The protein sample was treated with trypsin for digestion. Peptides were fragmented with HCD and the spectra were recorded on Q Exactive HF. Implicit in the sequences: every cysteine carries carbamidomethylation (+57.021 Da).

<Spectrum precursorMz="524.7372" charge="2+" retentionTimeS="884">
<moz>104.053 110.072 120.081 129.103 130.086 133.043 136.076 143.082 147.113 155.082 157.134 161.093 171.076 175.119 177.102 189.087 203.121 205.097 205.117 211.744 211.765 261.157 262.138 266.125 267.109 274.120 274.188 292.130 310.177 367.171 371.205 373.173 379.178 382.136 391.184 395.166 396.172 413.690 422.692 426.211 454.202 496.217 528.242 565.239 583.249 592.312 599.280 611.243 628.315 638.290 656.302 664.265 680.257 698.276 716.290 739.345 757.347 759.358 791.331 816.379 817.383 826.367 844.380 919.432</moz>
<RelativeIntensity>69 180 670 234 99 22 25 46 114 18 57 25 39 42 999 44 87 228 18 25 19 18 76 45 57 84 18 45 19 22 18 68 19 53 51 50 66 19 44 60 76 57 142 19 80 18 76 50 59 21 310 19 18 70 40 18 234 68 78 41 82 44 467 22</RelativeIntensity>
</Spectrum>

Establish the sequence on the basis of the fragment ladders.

Precursor m/z 524.7372, charge 2+, neutral mass 1047.460 Da.

With water plus a proton (19.018) as the starting point, the y ladder from the C-terminus reads:
y1 147.113: +128.095 = K
y2 262.138: +115.025 = D
y3 391.184: +129.046 = E
y4 528.242: +137.058 = H
y5 599.280: +71.038 = A
y6 656.302: +57.022 = G
y7 757.347: +101.045 = T
y8 844.380: +87.033 = S
Spacing between the final y ion and MH+: 204.09 = a gap (could be F + G, in either order)

From a start of one proton (1.007), the b ions read from the N-terminal end:
b2 205.097: +204.090 = a gap (could be F + G, in either order)
b3 292.130: +87.033 = S

Reading, N- to C-terminus: <gap 204.090>STGAHEDK (unresolved stretches are given as masses).

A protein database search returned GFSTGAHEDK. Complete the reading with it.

Gap 204.090 -> GF (204.090)
The peptide's calculated mass is 1047.462 Da.

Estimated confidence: high, 99%
What each peak is:
- a2, 177.102
- immonium F, 120.081
- y8, 844.380
- y6, 656.302
- y1-H2O, 129.103
- y7, 757.347
- b2, 205.097
- immonium H, 110.072
- y4, 528.242
- y1, 147.113
- y1-NH3, 130.086
- b3-H2O, 274.120
- y5, 599.280
- y2, 262.138
- y3-H2O, 373.173
- HE internal, 267.109
- HED internal, 382.136
- y3, 391.184
- GAHE internal, 395.166
- b3, 292.130
- GAH internal, 266.125
- y8-H2O, 826.367
- y8++, 422.692
- ST internal, 189.087
- ST-H2O internal, 171.076
- ST-CO internal, 161.093
- TGAH internal, 367.171
- y6-H2O, 638.290
- y8-H2O++, 413.690
- y7++, 379.178
- y7-H2O, 739.345